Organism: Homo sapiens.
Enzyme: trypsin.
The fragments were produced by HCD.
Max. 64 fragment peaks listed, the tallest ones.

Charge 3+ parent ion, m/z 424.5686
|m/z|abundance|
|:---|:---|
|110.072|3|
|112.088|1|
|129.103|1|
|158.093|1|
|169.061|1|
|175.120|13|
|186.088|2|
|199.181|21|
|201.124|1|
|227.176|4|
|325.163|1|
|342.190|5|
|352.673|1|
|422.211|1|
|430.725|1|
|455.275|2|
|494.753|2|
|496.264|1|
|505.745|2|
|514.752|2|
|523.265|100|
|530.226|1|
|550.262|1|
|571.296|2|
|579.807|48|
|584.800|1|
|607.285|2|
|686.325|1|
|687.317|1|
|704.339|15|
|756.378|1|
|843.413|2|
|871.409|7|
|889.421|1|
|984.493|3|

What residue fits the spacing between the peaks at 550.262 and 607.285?
The difference is 57.023, which corresponds to glycine (G), residue mass 57.021.

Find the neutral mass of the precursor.
1270.684 Da, calculated as (m/z − 1.00728) × 3.

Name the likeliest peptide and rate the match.
LLGQRPGPYDR (prob. 99%)

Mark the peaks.
- y1, 175.120
- y4, 550.262
- y5, 607.285
- y6, 704.339
- y6^2+, 352.673
- y7^2+, 430.725
- y8^2+, 494.753
- y9^2+, 523.265
- y10^2+, 579.807
- b2, 227.176
- y1-17, 158.093
- y6-18, 686.325
- y6-17, 687.317
- y7-17, 843.413
- y7-17^2+, 422.211
- y9-17^2+, 514.752
- y10-17^2+, 571.296
- a2, 199.181
- internal-GQ, 186.088
- internal-GQR, 342.190
- internal-LGQR, 455.275
- internal-PGPYD, 530.226
- imm(R-17), 112.088